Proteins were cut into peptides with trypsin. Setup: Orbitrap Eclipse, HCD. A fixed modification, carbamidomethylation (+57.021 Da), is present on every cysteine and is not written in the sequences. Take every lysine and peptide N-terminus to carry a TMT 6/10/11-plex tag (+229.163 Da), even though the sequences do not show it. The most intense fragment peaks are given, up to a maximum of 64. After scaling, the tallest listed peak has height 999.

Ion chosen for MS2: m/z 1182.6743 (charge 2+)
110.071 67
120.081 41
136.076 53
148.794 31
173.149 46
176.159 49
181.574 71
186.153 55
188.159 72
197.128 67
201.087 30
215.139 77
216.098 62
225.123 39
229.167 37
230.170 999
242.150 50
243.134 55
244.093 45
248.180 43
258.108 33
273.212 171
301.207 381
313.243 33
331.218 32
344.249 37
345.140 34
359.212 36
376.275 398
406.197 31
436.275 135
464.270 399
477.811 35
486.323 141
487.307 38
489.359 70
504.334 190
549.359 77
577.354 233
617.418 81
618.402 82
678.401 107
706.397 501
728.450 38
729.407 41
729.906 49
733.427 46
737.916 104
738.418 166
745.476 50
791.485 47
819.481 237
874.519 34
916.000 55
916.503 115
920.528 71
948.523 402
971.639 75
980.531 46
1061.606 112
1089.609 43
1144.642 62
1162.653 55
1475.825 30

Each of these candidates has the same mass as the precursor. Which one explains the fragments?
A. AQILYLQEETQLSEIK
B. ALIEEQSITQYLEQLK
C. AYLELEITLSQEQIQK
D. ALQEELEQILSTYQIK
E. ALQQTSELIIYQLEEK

Option C: AYLELEITLSQEQIQK.

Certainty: 99%
Ion assignments: 230.17 (whole tag), 706.40 (b4), 948.52 (b6), 464.27 (b2), 376.28 (y1), 301.21 (b1), 819.48 (b5), 577.35 (b3), 504.33 (y2), 273.21 (a1), 486.32 (y2-18), 436.28 (a2), 1061.61 (b7), 678.40 (a4), 617.42 (y3), 215.14 (int. IT), 549.36 (a3), 920.53 (a6), 197.13 (int. IT-18), 216.10 (int. SQ), 1144.64 (b8-18), 1162.65 (b8), 243.13 (int. LE), 136.08 (immonium Y), 745.48 (y4), 242.15 (int. QI), 791.49 (a5), 1089.61 (y7), 225.12 (int. LE-18), 487.31 (y2-17), 728.45 (y4-17), 345.14 (int. SQE), 874.52 (y5), 258.11 (int. QE), 406.20 (int. YLE)